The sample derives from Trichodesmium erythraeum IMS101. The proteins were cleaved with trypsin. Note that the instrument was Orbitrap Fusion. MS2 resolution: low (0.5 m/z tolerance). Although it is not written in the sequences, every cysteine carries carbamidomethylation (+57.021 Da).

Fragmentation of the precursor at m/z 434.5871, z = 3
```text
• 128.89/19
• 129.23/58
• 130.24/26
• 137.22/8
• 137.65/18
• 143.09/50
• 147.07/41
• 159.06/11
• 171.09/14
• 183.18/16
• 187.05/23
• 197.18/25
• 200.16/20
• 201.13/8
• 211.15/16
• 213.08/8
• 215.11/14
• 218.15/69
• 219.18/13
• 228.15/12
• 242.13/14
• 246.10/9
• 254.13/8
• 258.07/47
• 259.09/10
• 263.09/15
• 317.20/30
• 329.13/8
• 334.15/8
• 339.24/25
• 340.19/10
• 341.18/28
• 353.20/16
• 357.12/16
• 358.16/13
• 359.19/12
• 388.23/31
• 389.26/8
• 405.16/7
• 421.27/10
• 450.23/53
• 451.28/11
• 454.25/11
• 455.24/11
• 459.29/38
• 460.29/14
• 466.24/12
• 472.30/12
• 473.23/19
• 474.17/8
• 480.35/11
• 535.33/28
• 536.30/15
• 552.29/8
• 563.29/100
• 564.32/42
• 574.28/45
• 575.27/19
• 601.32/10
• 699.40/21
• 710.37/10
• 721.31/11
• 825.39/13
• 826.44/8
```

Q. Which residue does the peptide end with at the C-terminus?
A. Lysine, i.e. K.

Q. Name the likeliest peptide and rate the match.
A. {"EIKPLFDAAVAK": "high"}

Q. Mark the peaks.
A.
* 563.29 = b_5-H2O
* 218.15 = y_2
* 450.23 = b_4-H2O
* 574.28 = y_6
* 564.32 = b_5-H2O isotope
* 147.07 = y_1
* 459.29 = y_5
* 388.23 = y_4
* 317.20 = y_3
* 200.16 = y_2-H2O
* 575.27 = y_6 isotope
* 353.20 = b_3-H2O
* 215.11 = a_2
* 460.29 = y_5 isotope
* 825.39 = b_7-H2O
* 466.24 = y_9++
* 721.31 = y_7
* 159.06 = y_3++
* 451.28 = b_4-H2O isotope
* 710.37 = b_6-H2O
* 389.26 = y_4 isotope
* 826.44 = b_7-H2O isotope

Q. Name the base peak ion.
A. Identity of m/z 563.29: b_5-H2O - the first 5 residues (EIKPL), charge 1+ after loss of water.

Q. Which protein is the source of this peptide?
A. Co-chaperone DjlA N-terminal domain-containing protein (Tery_4063, Q10XE9), residues 79 to 90.

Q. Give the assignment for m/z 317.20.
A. m/z 317.20 is y_3: the last 3 residues (VAK), charge 1+.